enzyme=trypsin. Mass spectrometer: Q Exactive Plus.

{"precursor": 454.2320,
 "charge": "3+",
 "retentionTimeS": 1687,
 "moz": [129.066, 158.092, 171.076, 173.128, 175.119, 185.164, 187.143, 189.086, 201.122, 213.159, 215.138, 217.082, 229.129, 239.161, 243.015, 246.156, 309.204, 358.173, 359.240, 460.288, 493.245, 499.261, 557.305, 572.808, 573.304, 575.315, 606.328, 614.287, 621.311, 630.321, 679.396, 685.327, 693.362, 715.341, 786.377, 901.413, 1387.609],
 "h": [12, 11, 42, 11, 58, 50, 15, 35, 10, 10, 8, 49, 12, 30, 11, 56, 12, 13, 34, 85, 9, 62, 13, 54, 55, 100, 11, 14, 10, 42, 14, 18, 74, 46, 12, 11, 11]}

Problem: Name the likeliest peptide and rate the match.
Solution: TDLRNDADTIAR (very strong, 99%)

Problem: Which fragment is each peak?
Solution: y1-NH3 = 158.092, y1 = 175.119, int. TI-CO = 187.143, a2 = 189.086, int. TI = 215.138, b2 = 217.082, y2-NH3 = 229.129, y2 = 246.156, b6++ = 358.173, y3 = 359.240, y4 = 460.288, int. DLRN = 499.261, y5-H2O = 557.305, y10++ = 572.808, y5 = 575.315, y11-H2O++ = 621.311, y11++ = 630.321, b6 = 715.341, b7 = 786.377

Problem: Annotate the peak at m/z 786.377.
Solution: m/z 786.377 = b7; the first 7 residues (TDLRNDA), charge 1+.

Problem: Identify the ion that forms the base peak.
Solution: The peak at m/z 575.315 belongs to y5, i.e. the last 5 residues (DTIAR), charge 1+.

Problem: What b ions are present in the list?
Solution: b2, b6 and b7.

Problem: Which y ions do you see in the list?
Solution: y1, y2, y3, y4, y5, y10 and y11.